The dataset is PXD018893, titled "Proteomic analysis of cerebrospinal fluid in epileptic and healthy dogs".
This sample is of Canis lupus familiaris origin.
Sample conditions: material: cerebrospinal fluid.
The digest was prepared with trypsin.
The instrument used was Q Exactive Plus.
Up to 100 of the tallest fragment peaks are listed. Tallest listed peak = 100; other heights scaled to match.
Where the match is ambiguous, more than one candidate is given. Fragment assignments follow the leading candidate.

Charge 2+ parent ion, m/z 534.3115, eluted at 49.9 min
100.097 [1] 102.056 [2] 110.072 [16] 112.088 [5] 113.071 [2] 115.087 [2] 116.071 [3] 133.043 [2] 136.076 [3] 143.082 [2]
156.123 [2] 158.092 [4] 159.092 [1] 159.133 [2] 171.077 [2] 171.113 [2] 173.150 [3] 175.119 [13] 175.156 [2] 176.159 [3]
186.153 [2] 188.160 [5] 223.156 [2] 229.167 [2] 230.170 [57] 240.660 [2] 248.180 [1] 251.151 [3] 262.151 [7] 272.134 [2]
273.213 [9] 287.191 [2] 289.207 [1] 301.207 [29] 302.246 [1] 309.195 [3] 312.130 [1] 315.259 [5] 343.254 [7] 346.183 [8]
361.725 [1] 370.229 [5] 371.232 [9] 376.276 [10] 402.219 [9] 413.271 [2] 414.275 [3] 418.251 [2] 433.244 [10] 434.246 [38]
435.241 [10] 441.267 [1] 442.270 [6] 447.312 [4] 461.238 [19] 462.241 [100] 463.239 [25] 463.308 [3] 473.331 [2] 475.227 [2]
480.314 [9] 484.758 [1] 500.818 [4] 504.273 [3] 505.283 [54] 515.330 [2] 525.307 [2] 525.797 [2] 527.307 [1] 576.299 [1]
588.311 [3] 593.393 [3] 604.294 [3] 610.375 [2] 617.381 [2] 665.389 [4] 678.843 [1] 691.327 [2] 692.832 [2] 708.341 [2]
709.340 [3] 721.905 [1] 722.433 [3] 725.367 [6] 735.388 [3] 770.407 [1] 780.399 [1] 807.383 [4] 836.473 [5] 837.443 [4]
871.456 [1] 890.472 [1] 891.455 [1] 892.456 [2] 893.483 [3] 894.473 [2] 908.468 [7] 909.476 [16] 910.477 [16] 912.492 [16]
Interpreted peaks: Imm-E (102.056), Imm-H (110.072), Imm-R-NH3 (112.088), y1-NH3 (158.092), y1 (175.119), cleaved tag (230.170), y2-NH3 (272.134), a1 (315.259), b1 (343.254), y3 (346.183), b4 2+ (361.725), y4 (475.227), b2 (480.314), precursor-H2O 2+ (525.307), precursor-NH3 2+ (525.797), y5 (588.311), b3 (593.393), y6-NH3 (708.341), b4 (722.433), y6 (725.367)
Proposed peptide: (+229.16)-LHLEGNR (prob. 90%)
Elemental formula: C43[13C]4H79N14[15N]O13
Calculated mass: 1066.6086 Da
Explained intensity: 22%
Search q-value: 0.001
Observed mass: 1066.608 Da